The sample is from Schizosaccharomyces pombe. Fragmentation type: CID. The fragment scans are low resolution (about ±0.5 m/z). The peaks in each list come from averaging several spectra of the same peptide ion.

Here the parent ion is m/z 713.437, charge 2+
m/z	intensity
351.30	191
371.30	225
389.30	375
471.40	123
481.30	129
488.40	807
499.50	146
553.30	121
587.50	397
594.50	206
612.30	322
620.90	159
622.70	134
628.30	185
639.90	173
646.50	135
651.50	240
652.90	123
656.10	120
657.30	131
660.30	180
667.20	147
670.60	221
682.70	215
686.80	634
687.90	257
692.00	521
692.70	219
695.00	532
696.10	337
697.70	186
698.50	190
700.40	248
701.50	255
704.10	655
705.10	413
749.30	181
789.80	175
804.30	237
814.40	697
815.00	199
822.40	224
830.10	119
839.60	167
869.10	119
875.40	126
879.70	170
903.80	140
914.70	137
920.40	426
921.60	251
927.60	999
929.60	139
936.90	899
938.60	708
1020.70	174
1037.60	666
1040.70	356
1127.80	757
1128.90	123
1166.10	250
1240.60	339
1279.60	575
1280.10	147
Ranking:
  GQLSLLNIVVELK	very high
Modified residues: none
Formula: C65H116N16O19
Interpreted peaks:
mz,ion
927.60,y(8)
488.40,y(4)
1127.80,y(10)
938.60,b(9)
814.40,y(7)
1037.60,b(10)
704.10,precursor-H2O++
1279.60,b(12)
587.50,y(5)
389.30,y(3)
1040.70,y(9)
1240.60,y(11)
612.30,b(6)
700.40,y(6)
371.30,y(3)-H2O
822.40,b(8)-NH3
594.50,b(6)-H2O
1020.70,b(10)-NH3
839.60,b(8)
620.90,y(11)++
499.50,b(5)
481.30,b(5)-H2O
1128.90,y(10) iso1
471.40,a(5) or y(4)-NH3